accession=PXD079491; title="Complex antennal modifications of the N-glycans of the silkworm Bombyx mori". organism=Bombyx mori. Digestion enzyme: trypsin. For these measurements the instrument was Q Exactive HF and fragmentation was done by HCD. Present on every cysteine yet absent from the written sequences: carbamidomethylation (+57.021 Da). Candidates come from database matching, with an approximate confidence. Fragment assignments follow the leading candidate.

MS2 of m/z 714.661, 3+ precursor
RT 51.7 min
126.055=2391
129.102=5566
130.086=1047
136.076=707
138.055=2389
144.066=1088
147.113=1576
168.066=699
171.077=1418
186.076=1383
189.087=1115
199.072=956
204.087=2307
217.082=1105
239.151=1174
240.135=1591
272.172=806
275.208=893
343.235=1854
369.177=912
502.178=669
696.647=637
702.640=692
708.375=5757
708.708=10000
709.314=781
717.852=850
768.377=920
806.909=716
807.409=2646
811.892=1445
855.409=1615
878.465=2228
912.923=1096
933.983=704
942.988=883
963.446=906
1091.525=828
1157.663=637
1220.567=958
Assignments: y1+ +K (147.113); y2+ +K (275.208); y9+ (1091.525); y10+ +E (1220.567); y12++ +TL (717.852); y13++ +T (768.377); y14++ +S (811.892); y15++ +S (855.409); y16++ +D (912.923); y17++ +T (963.446); b2+ +ES (217.082); y1-H2O+ (129.102); y1-NH3+ (130.086); b2-H2O+ (199.072); b5-H2O+ (502.178); a2+ (189.087)
What it could be:
1. ESTDSSTTLEDDDLDKDKK [99%]
Modifications: none; Elemental formula: C85H140N22O42; Theoretical neutral mass: 2140.9495 Da; Bonds covered: 10 of 18; From protein: calcium/calmodulin-dependent protein kinase (CaMKII, D6RVR8); Residues: 334-352; Species: Bombyx mori; Residues the ladder does not order: E1-S2, T8-L9, D11-D17